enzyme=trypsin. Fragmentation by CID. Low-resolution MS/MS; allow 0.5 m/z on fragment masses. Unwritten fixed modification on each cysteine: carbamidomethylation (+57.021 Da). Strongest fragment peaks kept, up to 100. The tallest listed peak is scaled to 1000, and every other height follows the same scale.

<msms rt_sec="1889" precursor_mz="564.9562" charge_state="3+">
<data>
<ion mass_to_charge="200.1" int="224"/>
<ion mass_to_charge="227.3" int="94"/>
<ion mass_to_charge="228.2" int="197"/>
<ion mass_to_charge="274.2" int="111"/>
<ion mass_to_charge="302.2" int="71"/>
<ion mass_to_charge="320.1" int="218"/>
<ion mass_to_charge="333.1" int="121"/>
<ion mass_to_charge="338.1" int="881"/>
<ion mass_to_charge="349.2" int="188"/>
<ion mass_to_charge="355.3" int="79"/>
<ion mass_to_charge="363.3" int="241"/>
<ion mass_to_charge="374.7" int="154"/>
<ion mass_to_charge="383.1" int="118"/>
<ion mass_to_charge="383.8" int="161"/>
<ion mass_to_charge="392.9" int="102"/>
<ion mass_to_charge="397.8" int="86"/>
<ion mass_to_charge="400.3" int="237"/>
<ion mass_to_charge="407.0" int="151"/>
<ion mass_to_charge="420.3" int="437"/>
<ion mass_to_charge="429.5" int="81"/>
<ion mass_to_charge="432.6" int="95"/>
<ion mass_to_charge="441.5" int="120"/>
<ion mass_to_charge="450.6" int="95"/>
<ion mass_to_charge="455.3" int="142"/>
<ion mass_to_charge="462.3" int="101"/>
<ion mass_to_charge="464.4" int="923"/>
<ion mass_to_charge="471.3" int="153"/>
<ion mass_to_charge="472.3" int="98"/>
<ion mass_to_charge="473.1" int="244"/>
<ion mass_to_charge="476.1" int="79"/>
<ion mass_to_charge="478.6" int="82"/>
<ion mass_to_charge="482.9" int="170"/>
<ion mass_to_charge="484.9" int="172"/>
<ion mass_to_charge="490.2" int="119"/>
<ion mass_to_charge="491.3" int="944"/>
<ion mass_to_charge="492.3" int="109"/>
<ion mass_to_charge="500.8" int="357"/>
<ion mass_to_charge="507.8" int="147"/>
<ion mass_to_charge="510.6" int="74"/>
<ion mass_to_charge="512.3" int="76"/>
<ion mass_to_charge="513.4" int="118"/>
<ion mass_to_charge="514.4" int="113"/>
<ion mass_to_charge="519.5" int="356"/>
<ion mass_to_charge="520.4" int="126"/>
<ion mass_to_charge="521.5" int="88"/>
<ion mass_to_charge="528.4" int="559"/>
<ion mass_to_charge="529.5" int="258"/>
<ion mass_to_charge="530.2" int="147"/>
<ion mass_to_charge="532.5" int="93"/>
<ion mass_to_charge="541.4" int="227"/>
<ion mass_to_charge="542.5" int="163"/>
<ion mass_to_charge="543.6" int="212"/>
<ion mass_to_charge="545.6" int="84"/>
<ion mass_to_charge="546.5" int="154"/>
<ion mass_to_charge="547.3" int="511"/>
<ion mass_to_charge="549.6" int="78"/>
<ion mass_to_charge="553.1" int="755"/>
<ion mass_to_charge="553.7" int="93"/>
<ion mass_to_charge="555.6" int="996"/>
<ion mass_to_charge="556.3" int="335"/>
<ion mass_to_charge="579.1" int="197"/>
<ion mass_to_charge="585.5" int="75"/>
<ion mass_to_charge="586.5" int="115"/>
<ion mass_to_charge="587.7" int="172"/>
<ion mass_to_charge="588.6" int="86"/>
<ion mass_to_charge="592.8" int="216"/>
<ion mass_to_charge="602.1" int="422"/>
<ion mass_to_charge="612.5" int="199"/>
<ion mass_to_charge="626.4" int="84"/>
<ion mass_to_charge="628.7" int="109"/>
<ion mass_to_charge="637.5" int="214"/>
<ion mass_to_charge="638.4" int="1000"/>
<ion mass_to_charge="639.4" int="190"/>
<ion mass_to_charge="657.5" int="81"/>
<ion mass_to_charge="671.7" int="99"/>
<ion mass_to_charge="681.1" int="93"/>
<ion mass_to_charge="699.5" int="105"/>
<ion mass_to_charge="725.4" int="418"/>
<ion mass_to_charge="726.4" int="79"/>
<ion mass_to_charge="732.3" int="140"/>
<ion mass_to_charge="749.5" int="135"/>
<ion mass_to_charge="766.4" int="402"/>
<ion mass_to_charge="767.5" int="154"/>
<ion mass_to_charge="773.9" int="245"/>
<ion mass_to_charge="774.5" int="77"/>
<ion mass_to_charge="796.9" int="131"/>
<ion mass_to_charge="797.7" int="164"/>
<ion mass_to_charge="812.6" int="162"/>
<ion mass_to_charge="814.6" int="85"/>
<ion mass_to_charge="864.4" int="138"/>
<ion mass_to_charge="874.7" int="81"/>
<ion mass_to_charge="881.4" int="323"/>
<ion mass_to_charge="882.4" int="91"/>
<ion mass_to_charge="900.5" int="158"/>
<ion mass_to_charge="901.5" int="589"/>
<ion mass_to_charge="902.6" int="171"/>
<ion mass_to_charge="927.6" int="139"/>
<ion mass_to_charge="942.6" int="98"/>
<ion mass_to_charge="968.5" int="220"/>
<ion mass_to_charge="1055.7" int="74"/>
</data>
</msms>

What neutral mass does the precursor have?
By the relation M = (m/z − 1.00728) × 3, M is 1691.847 Da.

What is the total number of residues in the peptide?
16 amino acid residues.

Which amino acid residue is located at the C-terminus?
Lysine, i.e. K.

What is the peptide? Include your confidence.
VGRLGELSDQFASADK, 0.99

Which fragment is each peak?
y6 (638.4), y5 (491.3), b9++ (464.4), b10++ (528.4), y4 (420.3), b11++ (602.1), b7 (725.4), y7 (766.4), b10-H2O++ (519.5), y8 (881.4), b15++ (773.9), b7++ (363.3), y10++ (541.4), y9 (968.5), b12++ (637.5), y6 isotope (639.4), y9++ (484.9), y15++ (797.7), y7 isotope (767.5), b8++ (407.0), b9 (927.6), y3 (333.1), y8++ (441.5), y5 isotope (492.3), b13++ (681.1), y8 isotope (882.4), b7 isotope (726.4), b10 (1055.7)

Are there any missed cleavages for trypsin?
n = 1; after R3.

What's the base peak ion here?
That's y6 at m/z 638.4, in other words the last 6 residues (FASADK), charge 1+.

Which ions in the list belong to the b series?
b7, b8, b9, b10, b11, b12, b13 and b15.